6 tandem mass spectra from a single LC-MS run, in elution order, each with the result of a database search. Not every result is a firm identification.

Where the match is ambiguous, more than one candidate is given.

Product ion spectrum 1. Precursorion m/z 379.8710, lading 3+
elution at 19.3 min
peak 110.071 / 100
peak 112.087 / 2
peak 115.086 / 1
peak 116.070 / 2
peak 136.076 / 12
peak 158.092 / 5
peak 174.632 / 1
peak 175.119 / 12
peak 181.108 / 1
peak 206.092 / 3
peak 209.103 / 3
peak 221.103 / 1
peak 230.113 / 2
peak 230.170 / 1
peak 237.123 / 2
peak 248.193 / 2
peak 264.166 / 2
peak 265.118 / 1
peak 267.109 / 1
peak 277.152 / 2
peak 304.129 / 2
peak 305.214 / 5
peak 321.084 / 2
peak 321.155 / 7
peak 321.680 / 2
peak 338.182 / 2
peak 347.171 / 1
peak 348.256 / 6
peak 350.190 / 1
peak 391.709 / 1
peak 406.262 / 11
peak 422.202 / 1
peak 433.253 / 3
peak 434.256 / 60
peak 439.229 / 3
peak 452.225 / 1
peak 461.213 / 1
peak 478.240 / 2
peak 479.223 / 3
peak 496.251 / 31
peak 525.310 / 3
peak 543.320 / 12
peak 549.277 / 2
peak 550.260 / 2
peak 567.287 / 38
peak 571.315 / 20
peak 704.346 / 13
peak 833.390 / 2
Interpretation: (tmtpro)-EHAGTYR, 99%
Fragment ions: 175.119 = y1; 338.182 = y2; 439.229 = y3; 496.251 = y4; 567.287 = y5; 704.346 = y6; 434.256 = b1; 571.315 = b2; 321.680 = b3++; 350.190 = b4++; 158.092 = y1-NH3; 321.155 = y2-NH3; 422.202 = y3-NH3; 478.240 = y4-H2O; 479.223 = y4-NH3; 549.277 = y5-H2O; 550.260 = y5-NH3; 277.152 = b2-H2O++; 391.709 = b5-H2O++; 406.262 = a1; 543.320 = a2; 181.108 = internal HA-CO; 209.103 = internal HA; 230.113 = internal AGT; 237.123 = internal TY-CO; 265.118 = internal TY; 110.071 = imm H; 112.087 = imm R-NH3; 136.076 = imm Y; 305.214 = tag ion

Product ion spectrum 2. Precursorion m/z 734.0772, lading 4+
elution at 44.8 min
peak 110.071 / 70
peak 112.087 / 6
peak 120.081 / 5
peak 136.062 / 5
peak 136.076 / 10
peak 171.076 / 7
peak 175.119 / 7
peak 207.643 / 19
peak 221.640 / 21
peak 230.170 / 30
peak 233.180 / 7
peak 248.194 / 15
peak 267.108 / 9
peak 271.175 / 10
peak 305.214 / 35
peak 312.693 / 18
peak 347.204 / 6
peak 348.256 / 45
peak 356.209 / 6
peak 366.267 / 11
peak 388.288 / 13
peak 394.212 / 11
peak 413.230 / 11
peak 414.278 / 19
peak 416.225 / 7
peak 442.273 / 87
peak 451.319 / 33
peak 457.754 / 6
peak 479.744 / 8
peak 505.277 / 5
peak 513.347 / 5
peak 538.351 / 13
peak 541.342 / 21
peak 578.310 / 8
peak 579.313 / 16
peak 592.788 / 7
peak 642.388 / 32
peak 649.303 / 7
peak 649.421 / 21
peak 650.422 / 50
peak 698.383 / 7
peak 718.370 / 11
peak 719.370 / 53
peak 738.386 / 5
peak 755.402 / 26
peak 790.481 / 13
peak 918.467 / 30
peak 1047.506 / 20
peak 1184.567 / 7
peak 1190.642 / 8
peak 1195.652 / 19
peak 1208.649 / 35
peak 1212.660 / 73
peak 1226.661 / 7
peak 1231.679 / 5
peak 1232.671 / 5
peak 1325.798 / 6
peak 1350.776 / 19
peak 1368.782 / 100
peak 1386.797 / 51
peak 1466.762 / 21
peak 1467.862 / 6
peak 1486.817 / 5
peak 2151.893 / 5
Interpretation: (tmtpro)-HVTS(ph)NASDSESSYHEYGC(cam)SK(tmtpro), 70%; alternatively (tmtpro)-HVT(ph)SNASDSESSYHEYGC(cam)SK(tmtpro), 20%
Fragment ions (top candidate): 451.319 = y1; 538.351 = y2; 698.383 = y3; 755.402 = y4; 918.467 = y5; 1047.506 = y6; 1184.567 = y7; 592.788 = y7++; 442.273 = b1; 221.640 = b1++; 541.342 = b2; 271.175 = b2++; 642.388 = b3; 312.693 = b3-H2O++; 356.209 = b4-H3PO4++; 413.230 = b5-H3PO4++; 414.278 = a1; 513.347 = a2; 110.071 = imm H; 136.076 = imm Y; 305.214 = tag ion

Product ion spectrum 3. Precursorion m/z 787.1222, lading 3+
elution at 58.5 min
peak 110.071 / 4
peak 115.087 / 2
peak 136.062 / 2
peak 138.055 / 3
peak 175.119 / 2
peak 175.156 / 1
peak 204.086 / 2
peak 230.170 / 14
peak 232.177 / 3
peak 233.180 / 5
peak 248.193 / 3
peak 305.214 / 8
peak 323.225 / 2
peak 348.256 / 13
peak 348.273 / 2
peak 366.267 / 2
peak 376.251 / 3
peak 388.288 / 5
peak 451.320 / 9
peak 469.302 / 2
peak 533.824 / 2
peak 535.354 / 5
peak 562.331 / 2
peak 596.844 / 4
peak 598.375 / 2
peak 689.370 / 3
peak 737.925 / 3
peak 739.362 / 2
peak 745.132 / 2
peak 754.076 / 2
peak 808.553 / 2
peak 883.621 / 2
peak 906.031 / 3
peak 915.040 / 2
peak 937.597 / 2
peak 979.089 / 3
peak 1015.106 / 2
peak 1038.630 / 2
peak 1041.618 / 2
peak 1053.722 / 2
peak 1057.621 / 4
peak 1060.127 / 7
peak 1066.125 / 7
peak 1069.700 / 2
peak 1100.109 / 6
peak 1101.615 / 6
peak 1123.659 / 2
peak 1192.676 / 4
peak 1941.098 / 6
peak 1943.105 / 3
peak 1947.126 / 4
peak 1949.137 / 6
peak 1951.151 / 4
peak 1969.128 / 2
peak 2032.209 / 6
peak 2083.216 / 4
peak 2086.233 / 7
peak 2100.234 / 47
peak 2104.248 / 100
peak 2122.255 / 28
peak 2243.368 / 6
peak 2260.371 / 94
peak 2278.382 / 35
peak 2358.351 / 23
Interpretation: (tmtpro)-AK(tmtpro)EEGS(ph)WK(tmtpro)K(tmtpro), 90%
Fragment ions: 451.320 = y1; 883.621 = y2; 1069.700 = y3; 535.354 = y3++; 376.251 = b1; 808.553 = b2; 937.597 = b3; 469.302 = b3++; 533.824 = b4++; 1123.659 = b5; 562.331 = b5++; 598.375 = y5-H3PO4++; 1192.676 = b6-H3PO4; 596.844 = b6-H3PO4++; 906.031 = b8-H3PO4++; 348.256 = a1; 305.214 = tag ion

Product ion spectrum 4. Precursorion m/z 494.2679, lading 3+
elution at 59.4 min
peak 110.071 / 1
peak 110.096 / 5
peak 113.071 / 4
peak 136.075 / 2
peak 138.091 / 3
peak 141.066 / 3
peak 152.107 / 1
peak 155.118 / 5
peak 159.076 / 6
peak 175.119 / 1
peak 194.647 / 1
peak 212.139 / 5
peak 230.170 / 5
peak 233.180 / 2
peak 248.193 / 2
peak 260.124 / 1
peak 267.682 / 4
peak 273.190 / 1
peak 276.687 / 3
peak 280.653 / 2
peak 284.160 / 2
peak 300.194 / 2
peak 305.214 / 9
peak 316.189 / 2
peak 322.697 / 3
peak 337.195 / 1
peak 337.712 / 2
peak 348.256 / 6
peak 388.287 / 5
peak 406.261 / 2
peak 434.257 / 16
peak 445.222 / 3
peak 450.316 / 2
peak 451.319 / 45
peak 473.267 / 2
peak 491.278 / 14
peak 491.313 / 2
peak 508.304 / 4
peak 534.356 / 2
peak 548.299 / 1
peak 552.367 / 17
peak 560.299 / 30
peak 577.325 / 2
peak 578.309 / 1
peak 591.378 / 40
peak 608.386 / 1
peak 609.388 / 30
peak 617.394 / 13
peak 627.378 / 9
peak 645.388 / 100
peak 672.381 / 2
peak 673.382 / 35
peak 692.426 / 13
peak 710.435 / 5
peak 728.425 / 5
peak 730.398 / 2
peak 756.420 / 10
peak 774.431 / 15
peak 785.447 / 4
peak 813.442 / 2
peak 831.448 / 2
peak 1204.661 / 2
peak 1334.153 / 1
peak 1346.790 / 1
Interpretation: (tmtpro)-EGS(ph)LTGTK(tmtpro), 99%
Fragment ions: 451.319 = y1; 552.367 = y2; 276.687 = y2++; 609.388 = y3; 710.435 = y4; 434.257 = b1; 491.278 = b2; 534.356 = y2-H2O; 267.682 = y2-H2O++; 591.378 = y3-H2O; 692.426 = y4-H2O; 473.267 = b2-H2O; 560.299 = b3-H3PO4; 673.382 = b4-H3PO4; 774.431 = b5-H3PO4; 831.448 = b6-H3PO4; 406.261 = a1; 141.066 = internal TG-H2O; 159.076 = internal TG; 260.124 = internal TGT; 305.214 = tag ion

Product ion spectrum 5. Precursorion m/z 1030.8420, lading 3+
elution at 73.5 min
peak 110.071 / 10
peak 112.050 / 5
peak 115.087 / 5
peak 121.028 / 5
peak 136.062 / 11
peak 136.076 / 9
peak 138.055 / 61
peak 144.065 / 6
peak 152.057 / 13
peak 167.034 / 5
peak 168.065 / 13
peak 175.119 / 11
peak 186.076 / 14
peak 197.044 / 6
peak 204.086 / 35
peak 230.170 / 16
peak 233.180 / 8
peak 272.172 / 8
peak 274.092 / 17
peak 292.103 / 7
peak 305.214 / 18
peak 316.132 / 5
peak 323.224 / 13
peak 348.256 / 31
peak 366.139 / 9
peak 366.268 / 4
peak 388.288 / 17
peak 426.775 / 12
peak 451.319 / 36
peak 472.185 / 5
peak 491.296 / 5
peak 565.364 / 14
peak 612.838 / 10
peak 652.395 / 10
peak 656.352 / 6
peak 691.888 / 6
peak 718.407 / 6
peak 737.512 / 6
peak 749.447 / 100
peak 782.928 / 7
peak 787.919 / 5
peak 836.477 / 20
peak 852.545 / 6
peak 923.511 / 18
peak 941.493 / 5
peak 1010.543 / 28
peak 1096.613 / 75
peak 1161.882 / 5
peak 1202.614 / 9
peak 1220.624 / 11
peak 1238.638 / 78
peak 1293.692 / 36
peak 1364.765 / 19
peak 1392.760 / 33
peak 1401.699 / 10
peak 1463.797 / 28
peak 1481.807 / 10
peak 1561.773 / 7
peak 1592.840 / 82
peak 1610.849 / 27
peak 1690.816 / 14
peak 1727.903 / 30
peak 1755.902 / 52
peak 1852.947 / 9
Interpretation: (tmtpro)-K(tmtpro)DENGAS(ph)VAEYPMSSSPSNK(tmtpro), 85%
Fragment ions: 451.319 = y1; 565.364 = y2; 652.395 = y3; 749.447 = y4; 836.477 = y5; 923.511 = y6; 1010.543 = y7; 1238.638 = y9; 1401.699 = y10; 737.512 = b1; 852.545 = b2; 426.775 = b2++; 491.296 = b3++; 1220.624 = y9-H2O; 316.132 = internal PMS; 136.076 = imm Y; 305.214 = tag ion

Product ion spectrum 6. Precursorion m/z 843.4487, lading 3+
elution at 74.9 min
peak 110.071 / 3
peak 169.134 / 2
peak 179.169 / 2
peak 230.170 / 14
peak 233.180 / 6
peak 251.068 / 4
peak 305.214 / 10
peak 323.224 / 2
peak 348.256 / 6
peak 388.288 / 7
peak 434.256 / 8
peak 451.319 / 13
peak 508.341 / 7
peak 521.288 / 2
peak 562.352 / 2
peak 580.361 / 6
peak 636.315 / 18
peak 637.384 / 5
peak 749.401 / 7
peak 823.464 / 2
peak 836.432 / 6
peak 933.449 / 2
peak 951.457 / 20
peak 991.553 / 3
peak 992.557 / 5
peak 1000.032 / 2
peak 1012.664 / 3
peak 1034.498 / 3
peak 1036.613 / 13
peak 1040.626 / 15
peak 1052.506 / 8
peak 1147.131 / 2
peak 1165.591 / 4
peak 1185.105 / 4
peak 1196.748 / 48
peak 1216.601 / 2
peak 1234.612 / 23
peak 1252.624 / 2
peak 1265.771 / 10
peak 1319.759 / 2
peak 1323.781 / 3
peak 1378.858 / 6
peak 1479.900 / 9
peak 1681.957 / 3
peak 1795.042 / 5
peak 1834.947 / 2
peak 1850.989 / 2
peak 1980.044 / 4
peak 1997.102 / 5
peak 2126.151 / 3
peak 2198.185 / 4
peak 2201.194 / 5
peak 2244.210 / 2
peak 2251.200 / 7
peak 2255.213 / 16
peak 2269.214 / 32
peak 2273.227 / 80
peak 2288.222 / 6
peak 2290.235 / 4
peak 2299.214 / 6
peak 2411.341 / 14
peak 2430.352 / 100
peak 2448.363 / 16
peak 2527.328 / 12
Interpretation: (tmtpro)-ESDLSDTLS(ph)PSK(tmtpro)EK(tmtpro), 98%
Fragment ions: 451.319 = y1; 580.361 = y2; 1012.664 = y3; 1196.748 = y5; 434.256 = b1; 521.288 = b2; 636.315 = b3; 749.401 = b4; 836.432 = b5; 951.457 = b6; 1052.506 = b7; 1165.591 = b8; 562.352 = y2-H2O; 1265.771 = y6-H3PO4; 1378.858 = y7-H3PO4; 1479.900 = y8-H3PO4; 1681.957 = y10-H3PO4; 1795.042 = y11-H3PO4; 1997.102 = y13-H3PO4; 933.449 = b6-H2O; 1034.498 = b7-H2O; 1234.612 = b9-H3PO4; 1850.989 = b12-H3PO4; 1980.044 = b13-H3PO4; 305.214 = tag ion

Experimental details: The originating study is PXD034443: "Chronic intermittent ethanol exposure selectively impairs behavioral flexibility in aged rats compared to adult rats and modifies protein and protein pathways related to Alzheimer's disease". The sample comes from Rattus norvegicus. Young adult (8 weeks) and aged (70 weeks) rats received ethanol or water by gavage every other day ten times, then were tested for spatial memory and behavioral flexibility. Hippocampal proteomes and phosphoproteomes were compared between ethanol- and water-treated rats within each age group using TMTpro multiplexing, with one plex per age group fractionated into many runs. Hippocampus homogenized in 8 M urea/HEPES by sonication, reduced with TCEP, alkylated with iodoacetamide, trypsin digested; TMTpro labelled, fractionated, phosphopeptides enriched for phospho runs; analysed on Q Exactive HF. The sample: material: hippocampus; time: aged (70 weeks old at start); extract: phosphopeptide enrichment; tmt mix: ethanol gavage and water gavage rats; fraction: 5. The peptides come from proteins digested with trypsin. The mass spectrometer used for acquisition was Q Exactive HF.